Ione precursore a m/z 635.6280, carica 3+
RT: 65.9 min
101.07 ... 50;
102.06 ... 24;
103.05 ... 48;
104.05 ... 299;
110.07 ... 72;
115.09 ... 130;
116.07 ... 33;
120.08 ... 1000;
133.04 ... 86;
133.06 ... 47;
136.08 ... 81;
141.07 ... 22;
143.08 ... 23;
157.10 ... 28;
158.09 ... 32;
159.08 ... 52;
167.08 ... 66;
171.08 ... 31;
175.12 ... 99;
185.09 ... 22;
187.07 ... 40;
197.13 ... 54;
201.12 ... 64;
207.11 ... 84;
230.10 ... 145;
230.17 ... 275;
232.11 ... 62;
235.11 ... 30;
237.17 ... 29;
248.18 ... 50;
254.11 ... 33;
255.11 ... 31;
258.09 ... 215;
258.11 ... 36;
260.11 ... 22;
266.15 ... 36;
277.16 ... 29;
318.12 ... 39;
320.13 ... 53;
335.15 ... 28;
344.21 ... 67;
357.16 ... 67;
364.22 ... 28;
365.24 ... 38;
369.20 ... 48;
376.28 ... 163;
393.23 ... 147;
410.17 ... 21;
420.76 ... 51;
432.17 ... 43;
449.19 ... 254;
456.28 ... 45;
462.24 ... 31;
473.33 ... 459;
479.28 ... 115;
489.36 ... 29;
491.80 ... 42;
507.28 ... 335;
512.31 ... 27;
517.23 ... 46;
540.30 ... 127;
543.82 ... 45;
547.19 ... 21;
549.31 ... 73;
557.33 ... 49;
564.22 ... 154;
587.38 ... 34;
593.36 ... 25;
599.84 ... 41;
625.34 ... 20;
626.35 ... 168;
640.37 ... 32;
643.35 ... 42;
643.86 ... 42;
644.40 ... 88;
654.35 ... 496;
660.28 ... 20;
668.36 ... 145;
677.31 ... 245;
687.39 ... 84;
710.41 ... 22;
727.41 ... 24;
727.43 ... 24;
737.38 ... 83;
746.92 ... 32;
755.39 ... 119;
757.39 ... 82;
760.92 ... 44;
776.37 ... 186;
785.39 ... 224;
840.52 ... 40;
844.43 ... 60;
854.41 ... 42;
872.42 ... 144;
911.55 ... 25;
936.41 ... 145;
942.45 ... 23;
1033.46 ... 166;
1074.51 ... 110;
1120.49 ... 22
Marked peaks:
- 175.12: y1
- 335.15: y2
- 449.19: y3
- 564.22: y4
- 677.31: y5
- 776.37: y6
- 936.41: y7
- 1033.46: y8
- 517.23: y8++
- 1120.49: y9
- 344.21: b2
- 507.28: b3
- 654.35: b4
- 785.39: b5
- 872.42: b6
- 158.09: y1-NH3
- 318.12: y2-NH3
- 432.17: y3-NH3
- 547.19: y4-NH3
- 660.28: y5-NH3
- 854.41: b6-H2O
- 479.28: a3
- 626.35: a4
- 757.39: a5
- 844.43: a6
- 157.10: int(SP-CO)
- 167.08: int(SP-H2O)
- 185.09: int(SP)
- 230.10: int(PC[+57.0215]-CO)
- 232.11: int(C[+57.0215]V-CO)
- 258.09: int(PC[+57.0215])
- 260.11: int(C[+57.0215]V)
- 357.16: int(PC[+57.0215]V)
- 104.05: imm. M
- 120.08: imm. F
- 133.04: imm. C(cam)
- 136.08: imm. Y
- 230.17: intact tag
Match: [+229.1629]-GGYFMSPC[+57.0215]VLDNC[+57.0215]R (almost certain)
Theoretical neutral mass: 1903.8582 Da | Precursor mass error: +2.1 ppm | Explained intensity: 61% | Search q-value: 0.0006 | Protein's organism: Oreochromis niloticus

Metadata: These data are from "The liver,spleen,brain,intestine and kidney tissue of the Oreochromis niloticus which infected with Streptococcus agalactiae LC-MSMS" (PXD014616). Species of origin: Oreochromis niloticus niloticus. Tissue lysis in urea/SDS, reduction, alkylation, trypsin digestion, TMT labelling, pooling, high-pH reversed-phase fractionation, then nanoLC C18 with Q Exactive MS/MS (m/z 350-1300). The sample: fraction: 5. Proteolysis was carried out with trypsin. Spectra from Q Exactive, fragmentation method HCD.